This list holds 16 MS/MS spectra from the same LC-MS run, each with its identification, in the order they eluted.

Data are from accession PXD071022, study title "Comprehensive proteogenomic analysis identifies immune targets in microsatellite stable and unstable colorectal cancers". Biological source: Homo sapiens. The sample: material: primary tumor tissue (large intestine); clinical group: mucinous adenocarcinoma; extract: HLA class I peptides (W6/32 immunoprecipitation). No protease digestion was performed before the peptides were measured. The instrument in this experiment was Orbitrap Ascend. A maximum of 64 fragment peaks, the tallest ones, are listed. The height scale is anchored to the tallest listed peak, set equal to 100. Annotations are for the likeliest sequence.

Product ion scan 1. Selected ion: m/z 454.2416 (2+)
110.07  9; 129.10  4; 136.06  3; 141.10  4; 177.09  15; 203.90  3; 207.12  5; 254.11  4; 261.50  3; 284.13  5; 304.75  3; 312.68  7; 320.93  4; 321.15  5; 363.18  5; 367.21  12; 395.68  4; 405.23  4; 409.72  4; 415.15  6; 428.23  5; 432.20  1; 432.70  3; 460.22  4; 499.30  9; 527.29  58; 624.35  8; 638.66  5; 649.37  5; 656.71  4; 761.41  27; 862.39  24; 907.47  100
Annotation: [(110.07, "immonium H"), (284.13, "y3+"), (312.68, "b6++"), (363.18, "y4-H2O+"), (409.72, "b8++"), (428.23, "b4+"), (499.30, "a5+"), (527.29, "b5+"), (624.35, "b6+"), (761.41, "b7+"), (907.47, "p+")]
Top hit: RPSSVPHGA
Certainty: 98%
Next best: none found
Modified residues: none
Mass error: +1.6 ppm
Intensity explained: 65%
Bond coverage: 5 of 8
Protein's organism: Homo sapiens

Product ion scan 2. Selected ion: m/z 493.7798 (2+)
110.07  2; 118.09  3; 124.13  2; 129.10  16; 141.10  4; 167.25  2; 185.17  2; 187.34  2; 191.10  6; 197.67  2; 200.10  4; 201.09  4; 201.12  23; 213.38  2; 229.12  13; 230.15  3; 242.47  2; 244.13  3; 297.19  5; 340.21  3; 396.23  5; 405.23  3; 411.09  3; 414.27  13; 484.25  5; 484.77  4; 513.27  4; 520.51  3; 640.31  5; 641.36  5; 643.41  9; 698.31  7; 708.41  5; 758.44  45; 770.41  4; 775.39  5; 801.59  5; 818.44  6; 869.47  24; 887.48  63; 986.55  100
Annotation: [(118.09, "y1+"), (201.12, "a2+"), (229.12, "b2+"), (230.15, "internal-TK"), (297.19, "internal-KPA"), (414.27, "y4+"), (643.41, "y6+"), (758.44, "y7+"), (869.47, "b8+"), (887.48, "y8+"), (986.55, "p+")]
Top hit: VEDTKPAKV
Certainty: 99%
Next best: none found
Modified residues: none
Mass error: +0.6 ppm
Intensity explained: 70%
Bond coverage: 5 of 8
Protein's organism: Homo sapiens

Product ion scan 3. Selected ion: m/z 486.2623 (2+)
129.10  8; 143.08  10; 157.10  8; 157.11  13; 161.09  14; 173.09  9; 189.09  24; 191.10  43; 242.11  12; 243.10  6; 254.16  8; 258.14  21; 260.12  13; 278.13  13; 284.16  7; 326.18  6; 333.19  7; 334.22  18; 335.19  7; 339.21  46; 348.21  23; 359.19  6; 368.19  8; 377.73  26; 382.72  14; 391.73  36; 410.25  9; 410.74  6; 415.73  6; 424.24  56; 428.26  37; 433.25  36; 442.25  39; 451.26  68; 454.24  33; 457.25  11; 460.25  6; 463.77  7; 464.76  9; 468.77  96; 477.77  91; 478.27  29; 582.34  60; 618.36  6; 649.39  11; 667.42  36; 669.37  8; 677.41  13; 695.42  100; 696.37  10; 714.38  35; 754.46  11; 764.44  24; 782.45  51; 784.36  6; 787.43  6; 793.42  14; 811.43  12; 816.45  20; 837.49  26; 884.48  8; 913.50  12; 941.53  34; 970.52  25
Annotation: [(143.08, "y2-H2O+"), (157.10, "a2+"), (161.09, "y2+"), (258.14, "y3+"), (284.16, "b3+"), (359.19, "y4+"), (696.37, "b7-H2O+"), (714.38, "b7+"), (787.43, "y8+"), (793.42, "b8-H2O+"), (811.43, "b8+"), (884.48, "y9+")]
Top hit: SPVKSNTPAA
Certainty: 90%
Next best: none found
Modified residues: none
Mass error: +1.7 ppm
Intensity explained: 10%
Bond coverage: 6 of 9
Protein's organism: Homo sapiens
Probably co-isolated: RPAEKLSTA, 2+, precursor 486.78. Ions: y2+ 191.10, b2+ 254.16, y3+ 278.13, b4+ 454.24, b5+ 582.34, b6+ 695.42, b7+ 782.45, y8+ 816.45

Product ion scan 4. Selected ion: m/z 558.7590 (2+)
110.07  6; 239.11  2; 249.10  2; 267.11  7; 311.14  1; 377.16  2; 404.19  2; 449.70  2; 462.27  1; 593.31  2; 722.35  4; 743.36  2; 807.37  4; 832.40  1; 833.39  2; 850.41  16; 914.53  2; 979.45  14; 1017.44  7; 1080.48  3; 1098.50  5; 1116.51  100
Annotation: [(110.07, "immonium H"), (239.11, "a2+"), (249.10, "b2-H2O+"), (267.11, "b2+"), (377.16, "b3-H2O+"), (449.70, "b7++"), (462.27, "y4+"), (593.31, "y5+"), (722.35, "y6+"), (832.40, "y7-H2O+"), (833.39, "y7-NH3+"), (850.41, "y7+"), (979.45, "y8+"), (1116.51, "p+")]
Top hit: HEQEMSRTV
Certainty: 99%
Next best: none found
Modified residues: none
Mass error: +0.4 ppm
Intensity explained: 86%
Bond coverage: 6 of 8
Protein's organism: Homo sapiens

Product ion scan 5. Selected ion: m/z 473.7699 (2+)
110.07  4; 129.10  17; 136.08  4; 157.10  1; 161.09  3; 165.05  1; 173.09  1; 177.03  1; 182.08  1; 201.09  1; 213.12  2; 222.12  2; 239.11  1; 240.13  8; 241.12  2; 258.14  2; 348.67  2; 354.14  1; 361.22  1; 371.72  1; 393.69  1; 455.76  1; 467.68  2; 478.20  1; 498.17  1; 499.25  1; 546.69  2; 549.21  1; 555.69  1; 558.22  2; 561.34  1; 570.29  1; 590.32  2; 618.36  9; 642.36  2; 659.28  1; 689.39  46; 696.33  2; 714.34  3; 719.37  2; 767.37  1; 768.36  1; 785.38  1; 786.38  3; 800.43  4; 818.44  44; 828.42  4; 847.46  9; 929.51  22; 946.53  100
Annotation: [(240.13, "b2-H2O+"), (241.12, "b2-NH3+"), (258.14, "b2+"), (361.22, "y3+"), (371.72, "b7++"), (561.34, "y5+"), (618.36, "y6+"), (689.39, "y7+"), (800.43, "y8-H2O+"), (818.44, "y8+"), (946.53, "p+")]
Top hit: KEAGSLRSV
Certainty: 99%
Next best: none found
Modified residues: none
Mass error: +1.0 ppm
Intensity explained: 66%
Bond coverage: 6 of 8
Protein's organism: Homo sapiens

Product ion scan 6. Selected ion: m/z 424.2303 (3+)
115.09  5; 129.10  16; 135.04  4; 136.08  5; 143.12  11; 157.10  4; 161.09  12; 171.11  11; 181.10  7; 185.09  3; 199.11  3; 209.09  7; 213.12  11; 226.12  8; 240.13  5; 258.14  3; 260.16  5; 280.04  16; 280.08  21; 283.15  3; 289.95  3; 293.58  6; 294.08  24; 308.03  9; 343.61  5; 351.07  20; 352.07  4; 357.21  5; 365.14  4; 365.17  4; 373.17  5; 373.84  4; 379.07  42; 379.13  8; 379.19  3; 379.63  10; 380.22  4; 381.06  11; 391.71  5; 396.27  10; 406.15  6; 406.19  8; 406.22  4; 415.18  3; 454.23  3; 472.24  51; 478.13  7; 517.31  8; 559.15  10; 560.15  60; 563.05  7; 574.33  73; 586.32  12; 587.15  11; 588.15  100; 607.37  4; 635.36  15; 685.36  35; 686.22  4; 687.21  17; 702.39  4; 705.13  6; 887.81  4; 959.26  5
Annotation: [(240.13, "b2-H2O+"), (258.14, "b2+"), (357.21, "b3+"), (391.71, "y7-NH3++"), (454.23, "b4-H2O+"), (472.24, "b4+"), (517.31, "y4+"), (574.33, "y5+"), (685.36, "y6-NH3+"), (702.39, "y6+")]
Top hit: KEVDPQGQRTI
Certainty: 99%
Next best: none found
Modified residues: none
Mass error: +1.1 ppm
Intensity explained: 24%
Bond coverage: 6 of 10
Protein's organism: Homo sapiens

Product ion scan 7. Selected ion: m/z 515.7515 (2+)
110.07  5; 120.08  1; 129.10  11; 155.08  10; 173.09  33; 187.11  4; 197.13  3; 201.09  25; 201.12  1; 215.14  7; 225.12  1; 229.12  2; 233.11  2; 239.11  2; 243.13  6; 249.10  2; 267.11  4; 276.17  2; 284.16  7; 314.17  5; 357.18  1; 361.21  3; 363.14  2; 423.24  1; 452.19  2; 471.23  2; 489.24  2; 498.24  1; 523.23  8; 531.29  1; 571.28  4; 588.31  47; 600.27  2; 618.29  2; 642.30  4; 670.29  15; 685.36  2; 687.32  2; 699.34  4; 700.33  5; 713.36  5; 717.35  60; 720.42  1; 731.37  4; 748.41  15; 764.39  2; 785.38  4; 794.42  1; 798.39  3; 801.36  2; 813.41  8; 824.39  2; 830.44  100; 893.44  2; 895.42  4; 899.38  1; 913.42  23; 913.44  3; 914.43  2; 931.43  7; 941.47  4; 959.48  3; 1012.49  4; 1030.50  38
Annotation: [(110.07, "immonium H"), (120.08, "immonium F"), (233.11, "y2+"), (239.11, "a2+"), (249.10, "b2-H2O+"), (267.11, "b2+"), (361.21, "y3+"), (363.14, "b3-H2O+"), (452.19, "b4+"), (523.23, "b5+"), (642.30, "a6+"), (670.29, "b6+"), (764.39, "y7+"), (798.39, "b7+"), (893.44, "y8+"), (913.42, "b8+"), (1030.50, "p+")]
Top hit: HENAAFKDV
Certainty: 90%
Next best: none found
Modified residues: none
Mass error: +0.5 ppm
Intensity explained: 22%
Bond coverage: 7 of 8

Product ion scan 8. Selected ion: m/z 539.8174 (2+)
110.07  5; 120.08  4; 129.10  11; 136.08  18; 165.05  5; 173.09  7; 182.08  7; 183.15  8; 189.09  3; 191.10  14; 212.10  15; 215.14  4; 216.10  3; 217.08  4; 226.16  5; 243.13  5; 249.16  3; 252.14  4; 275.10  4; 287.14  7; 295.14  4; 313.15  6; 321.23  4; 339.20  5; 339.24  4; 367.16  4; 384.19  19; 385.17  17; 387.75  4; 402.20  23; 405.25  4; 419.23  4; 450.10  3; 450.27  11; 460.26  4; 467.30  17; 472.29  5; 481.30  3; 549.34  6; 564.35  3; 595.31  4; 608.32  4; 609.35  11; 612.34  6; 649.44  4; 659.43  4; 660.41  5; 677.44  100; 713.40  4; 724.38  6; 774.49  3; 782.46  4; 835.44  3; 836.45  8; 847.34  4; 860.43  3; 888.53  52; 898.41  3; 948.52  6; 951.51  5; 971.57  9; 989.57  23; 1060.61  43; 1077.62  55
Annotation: [(173.09, "y2-H2O+"), (191.10, "y2+"), (212.10, "internal-PN"), (216.10, "internal-NT"), (226.16, "b2+"), (287.14, "y3-H2O+"), (295.14, "internal-PNT-H2O"), (313.15, "internal-PNT"), (321.23, "b3-H2O+"), (339.20, "internal-PLQ"), (339.24, "b3+"), (384.19, "y4-H2O+"), (385.17, "y4-NH3+"), (387.75, "b7++"), (402.20, "y4+"), (450.27, "b4-NH3+"), (467.30, "b4+"), (549.34, "internal-PLQPL"), (564.35, "b5+"), (595.31, "y6-NH3+"), (612.34, "y6+"), (649.44, "a6+"), (659.43, "b6-H2O+"), (660.41, "b6-NH3+"), (677.44, "b6+"), (774.49, "b7+"), (836.45, "y8-NH3+"), (888.53, "b8+"), (971.57, "b9-H2O+"), (989.57, "b9+")]
Top hit: KPLQPLPNTA
Certainty: 99%
Next best: none found
Modified residues: none
Mass error: +1.9 ppm
Intensity explained: 60%
Bond coverage: 8 of 9
Protein's organism: Homo sapiens

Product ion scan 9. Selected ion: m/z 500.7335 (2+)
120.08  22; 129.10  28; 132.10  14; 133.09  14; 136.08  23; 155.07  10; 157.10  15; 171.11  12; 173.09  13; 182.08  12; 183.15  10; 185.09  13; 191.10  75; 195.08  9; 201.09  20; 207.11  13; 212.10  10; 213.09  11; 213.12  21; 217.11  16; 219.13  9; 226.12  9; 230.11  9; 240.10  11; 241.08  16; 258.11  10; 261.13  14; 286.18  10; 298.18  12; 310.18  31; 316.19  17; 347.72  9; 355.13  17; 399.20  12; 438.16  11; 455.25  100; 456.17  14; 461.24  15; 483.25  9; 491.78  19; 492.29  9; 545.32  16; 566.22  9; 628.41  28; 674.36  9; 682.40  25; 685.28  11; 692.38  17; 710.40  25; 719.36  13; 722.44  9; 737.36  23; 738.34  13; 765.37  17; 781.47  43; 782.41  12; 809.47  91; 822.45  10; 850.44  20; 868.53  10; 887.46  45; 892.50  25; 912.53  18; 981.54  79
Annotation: [(213.09, "a2+"), (219.13, "y2+"), (241.08, "b2+"), (298.18, "y3-H2O+"), (316.19, "y3+"), (355.13, "b3+"), (438.16, "b4-H2O+"), (456.17, "b4+"), (566.22, "b5-H2O+"), (685.28, "b6+")]
Top hit: (-17.03)-QENTQTPTV
Certainty: 90%
Next best: none found
Modified residues: cyclisation to pyroglutamate on the N-terminus
Mass error: +1.5 ppm
Intensity explained: 10%
Bond coverage: 5 of 8

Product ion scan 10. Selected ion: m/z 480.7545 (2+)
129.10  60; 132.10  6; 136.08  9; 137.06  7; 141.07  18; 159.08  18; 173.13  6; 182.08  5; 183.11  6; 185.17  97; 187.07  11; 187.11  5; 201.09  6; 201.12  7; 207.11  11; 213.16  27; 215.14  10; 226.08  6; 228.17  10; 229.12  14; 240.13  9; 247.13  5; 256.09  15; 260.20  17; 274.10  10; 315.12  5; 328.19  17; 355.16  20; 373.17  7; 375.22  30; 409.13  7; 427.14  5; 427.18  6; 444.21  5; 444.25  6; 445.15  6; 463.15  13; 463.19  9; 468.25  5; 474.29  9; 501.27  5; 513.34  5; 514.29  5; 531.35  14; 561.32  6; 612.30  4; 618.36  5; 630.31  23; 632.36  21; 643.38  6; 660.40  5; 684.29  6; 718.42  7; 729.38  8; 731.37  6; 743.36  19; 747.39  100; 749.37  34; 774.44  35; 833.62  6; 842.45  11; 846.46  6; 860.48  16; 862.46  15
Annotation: [(132.10, "y1+"), (159.08, "a2+"), (187.07, "b2+"), (260.20, "y2+"), (513.34, "y5-H2O+"), (531.35, "y5+"), (660.40, "y6+"), (684.29, "b7-NH3+"), (774.44, "y7+")]
Top hit: GENEGTIKI
Certainty: 90%
Next best: none found
Modified residues: none
Mass error: +2.2 ppm
Intensity explained: 13%
Bond coverage: 5 of 8
Protein's organism: Homo sapiens
Probably co-isolated: VLDASVKEV, 2+, precursor 480.27. Ions: b2+ 213.16, y2+ 247.13, b3+ 328.19, y3+ 375.22, y4+ 474.29, y5+ 561.32, y6+ 632.36, y7+ 747.39, y8+ 860.48

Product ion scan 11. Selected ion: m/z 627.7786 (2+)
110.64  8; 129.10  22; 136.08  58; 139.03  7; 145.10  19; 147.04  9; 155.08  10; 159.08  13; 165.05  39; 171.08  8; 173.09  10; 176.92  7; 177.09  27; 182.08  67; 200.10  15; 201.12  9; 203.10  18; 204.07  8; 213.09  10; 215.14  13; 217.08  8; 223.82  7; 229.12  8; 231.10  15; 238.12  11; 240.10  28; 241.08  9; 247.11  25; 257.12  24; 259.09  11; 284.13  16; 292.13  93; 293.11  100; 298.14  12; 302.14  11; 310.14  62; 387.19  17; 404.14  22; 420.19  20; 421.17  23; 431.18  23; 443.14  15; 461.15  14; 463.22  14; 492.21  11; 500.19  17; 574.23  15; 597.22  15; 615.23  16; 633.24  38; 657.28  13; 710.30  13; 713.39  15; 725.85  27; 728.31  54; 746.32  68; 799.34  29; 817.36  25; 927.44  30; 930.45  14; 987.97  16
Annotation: [(136.08, "immonium Y"), (145.10, "a2+"), (155.08, "b2-H2O+"), (173.09, "b2+"), (182.08, "y1+"), (200.10, "internal-AQ"), (201.12, "internal-DL-CO"), (203.10, "internal-TE-CO"), (213.09, "internal-TE-H2O"), (217.08, "internal-ES"), (229.12, "internal-DL"), (231.10, "internal-TE"), (241.08, "internal-EE-H2O"), (257.12, "internal-QQ"), (259.09, "internal-EE"), (284.13, "b3-H2O+"), (292.13, "y2-H2O+"), (293.11, "y2-NH3+"), (302.14, "b3+"), (310.14, "y2+"), (387.19, "internal-SDLA"), (420.19, "y3-H2O+"), (421.17, "y3-NH3+"), (431.18, "b4+"), (461.15, "internal-EESD"), (492.21, "y4-NH3+"), (500.19, "b5-H2O+"), (615.23, "b6-H2O+"), (633.24, "b6+"), (728.31, "b7-H2O+"), (746.32, "b7+"), (799.34, "b8-H2O+"), (817.36, "b8+")]
Top hit: ATEESDLAQQY
Certainty: 99%
Next best: none found
Modified residues: none
Mass error: +1.2 ppm
Intensity explained: 67%
Bond coverage: 8 of 10
Protein's organism: Homo sapiens

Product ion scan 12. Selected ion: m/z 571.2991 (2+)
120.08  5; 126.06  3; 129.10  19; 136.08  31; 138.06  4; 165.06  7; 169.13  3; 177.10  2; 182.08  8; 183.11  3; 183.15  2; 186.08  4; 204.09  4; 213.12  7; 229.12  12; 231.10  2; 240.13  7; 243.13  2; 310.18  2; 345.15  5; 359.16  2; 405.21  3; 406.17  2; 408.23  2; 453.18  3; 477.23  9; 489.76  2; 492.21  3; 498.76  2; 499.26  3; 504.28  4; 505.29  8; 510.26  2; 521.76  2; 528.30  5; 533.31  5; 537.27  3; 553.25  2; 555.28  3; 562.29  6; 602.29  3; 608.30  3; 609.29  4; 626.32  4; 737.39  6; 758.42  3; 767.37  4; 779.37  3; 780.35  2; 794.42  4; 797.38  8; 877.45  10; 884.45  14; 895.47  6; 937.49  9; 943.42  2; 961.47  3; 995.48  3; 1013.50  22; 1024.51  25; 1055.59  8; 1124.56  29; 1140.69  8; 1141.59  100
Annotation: [(120.08, "immonium F"), (229.12, "y2-H2O+"), (240.13, "b2-H2O+"), (405.21, "b3+"), (533.31, "b4+"), (562.29, "p-H2O++"), (609.29, "y6+"), (794.42, "b7+"), (877.45, "b8-H2O+"), (884.45, "y8+"), (895.47, "b8+"), (995.48, "y9-H2O+"), (1013.50, "y9+"), (1024.51, "b9+"), (1141.59, "p+")]
Top hit: KEFKGFGTEV
Certainty: 99%
Next best: none found
Modified residues: none
Mass error: +1.9 ppm
Intensity explained: 46%
Bond coverage: 7 of 9
Protein's organism: Homo sapiens

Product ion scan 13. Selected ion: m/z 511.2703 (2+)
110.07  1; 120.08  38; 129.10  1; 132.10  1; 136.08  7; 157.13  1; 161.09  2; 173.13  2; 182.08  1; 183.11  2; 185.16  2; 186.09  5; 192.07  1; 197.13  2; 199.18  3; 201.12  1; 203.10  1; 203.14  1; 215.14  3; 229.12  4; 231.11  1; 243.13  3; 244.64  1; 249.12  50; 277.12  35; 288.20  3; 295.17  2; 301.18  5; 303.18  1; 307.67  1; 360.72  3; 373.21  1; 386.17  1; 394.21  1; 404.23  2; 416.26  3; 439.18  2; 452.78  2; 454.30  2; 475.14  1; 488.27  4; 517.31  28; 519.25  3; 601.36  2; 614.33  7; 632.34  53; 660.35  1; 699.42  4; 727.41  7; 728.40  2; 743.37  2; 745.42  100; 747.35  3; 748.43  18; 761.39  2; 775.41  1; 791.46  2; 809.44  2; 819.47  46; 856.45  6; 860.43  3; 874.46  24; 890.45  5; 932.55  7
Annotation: [(120.08, "immonium F"), (132.10, "y1+"), (201.12, "internal-ID-CO"), (215.14, "internal-EI-CO"), (229.12, "internal-ID"), (243.13, "internal-EI"), (249.12, "a2+"), (277.12, "b2+"), (288.20, "y2+"), (307.67, "y5-H2O++"), (373.21, "y6++"), (416.26, "y3+"), (517.31, "y4+"), (614.33, "y5-H2O+"), (632.34, "y5+"), (727.41, "y6-H2O+"), (745.42, "y6+"), (856.45, "y7-H2O+"), (874.46, "y7+")]
Top hit: FEIDTQRI
Certainty: 99%
Next best: none found
Modified residues: none
Mass error: +2.0 ppm
Intensity explained: 69%
Bond coverage: 7 of 7
Protein's organism: Homo sapiens

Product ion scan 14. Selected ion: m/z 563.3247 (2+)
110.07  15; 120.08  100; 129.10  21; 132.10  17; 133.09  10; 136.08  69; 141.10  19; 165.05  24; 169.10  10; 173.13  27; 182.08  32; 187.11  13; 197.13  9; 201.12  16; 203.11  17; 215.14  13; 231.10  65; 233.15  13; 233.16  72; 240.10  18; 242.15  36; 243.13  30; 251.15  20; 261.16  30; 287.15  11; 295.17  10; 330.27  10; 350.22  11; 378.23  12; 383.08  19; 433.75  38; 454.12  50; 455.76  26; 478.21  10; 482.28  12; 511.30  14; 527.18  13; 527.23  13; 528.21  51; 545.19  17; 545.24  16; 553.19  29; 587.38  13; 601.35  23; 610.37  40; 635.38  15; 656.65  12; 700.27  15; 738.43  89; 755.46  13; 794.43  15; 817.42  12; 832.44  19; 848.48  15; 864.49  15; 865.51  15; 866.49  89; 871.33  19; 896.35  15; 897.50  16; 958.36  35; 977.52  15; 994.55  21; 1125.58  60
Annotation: [(110.07, "immonium H"), (120.08, "immonium F"), (132.10, "y1+"), (233.16, "a2+"), (242.15, "y2-H2O+"), (243.13, "y2-NH3+"), (261.16, "b2+"), (350.22, "internal-LHV"), (433.75, "b7++"), (511.30, "b4+"), (610.37, "b5+"), (738.43, "b6+"), (848.48, "b7-H2O+"), (866.49, "b7+"), (977.52, "b8-NH3+"), (994.55, "b8+")]
Top hit: FLLHVQQQI
Certainty: 99%
Next best: none found
Modified residues: none
Mass error: +0.5 ppm
Intensity explained: 38%
Bond coverage: 6 of 8
Protein's organism: Homo sapiens

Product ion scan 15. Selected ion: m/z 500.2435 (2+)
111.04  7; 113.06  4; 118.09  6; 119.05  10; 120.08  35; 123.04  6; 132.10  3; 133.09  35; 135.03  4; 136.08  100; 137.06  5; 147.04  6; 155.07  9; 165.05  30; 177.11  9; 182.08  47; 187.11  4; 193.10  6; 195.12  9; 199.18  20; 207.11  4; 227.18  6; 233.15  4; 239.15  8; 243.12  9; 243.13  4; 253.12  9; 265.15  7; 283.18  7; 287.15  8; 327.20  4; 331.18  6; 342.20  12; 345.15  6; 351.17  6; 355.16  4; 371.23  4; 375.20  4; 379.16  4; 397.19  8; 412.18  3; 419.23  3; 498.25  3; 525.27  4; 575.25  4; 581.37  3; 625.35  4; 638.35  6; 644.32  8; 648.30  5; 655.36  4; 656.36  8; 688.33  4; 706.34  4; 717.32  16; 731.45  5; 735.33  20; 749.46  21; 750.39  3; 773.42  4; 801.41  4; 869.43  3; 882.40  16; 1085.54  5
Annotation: [(118.09, "y1+"), (120.08, "immonium F"), (265.15, "y2+"), (355.16, "b3-H2O+"), (412.18, "b4-H2O+"), (648.30, "b6+"), (717.32, "b7-H2O+"), (735.33, "b7+"), (882.40, "b8+")]
Top hit: KEDGAFSFV
Certainty: 90%
Next best: none found
Modified residues: none
Mass error: +1.5 ppm
Intensity explained: 18%
Bond coverage: 3 of 8
Protein's organism: Homo sapiens

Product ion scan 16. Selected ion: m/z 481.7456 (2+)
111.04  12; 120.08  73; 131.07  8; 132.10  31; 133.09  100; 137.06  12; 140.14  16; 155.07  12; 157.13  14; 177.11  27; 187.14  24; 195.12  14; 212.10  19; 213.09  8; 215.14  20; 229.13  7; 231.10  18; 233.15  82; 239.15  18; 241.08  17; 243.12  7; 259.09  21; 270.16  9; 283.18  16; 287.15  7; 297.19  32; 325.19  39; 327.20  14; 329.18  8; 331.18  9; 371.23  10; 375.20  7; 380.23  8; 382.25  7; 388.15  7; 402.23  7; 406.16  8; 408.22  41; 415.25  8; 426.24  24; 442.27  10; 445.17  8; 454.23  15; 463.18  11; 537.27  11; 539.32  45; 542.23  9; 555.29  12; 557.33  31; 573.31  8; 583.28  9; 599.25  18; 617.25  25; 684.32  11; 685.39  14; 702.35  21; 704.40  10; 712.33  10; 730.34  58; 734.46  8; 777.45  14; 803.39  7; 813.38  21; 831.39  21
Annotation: [(120.08, "immonium F"), (132.10, "y1+"), (212.10, "internal-PGG"), (215.14, "y2-H2O+"), (231.10, "a2+"), (233.15, "y2+"), (241.08, "b2-H2O+"), (259.09, "b2+"), (325.19, "internal-PGGL"), (329.18, "internal-GGLT"), (388.15, "b3-H2O+"), (406.16, "b3+"), (426.24, "internal-PGGLT"), (442.27, "y5-H2O+"), (539.32, "y6-H2O+"), (542.23, "b5-H2O+"), (557.33, "y6+"), (599.25, "b6-H2O+"), (617.25, "b6+"), (702.35, "a7+"), (704.40, "y7+"), (712.33, "b7-H2O+"), (730.34, "b7+"), (803.39, "a8+"), (813.38, "b8-H2O+"), (831.39, "b8+")]
Top hit: EEFPGGLTI
Certainty: 99%
Next best: none found
Modified residues: none
Mass error: +1.0 ppm
Intensity explained: 53%
Bond coverage: 5 of 8
Protein's organism: Homo sapiens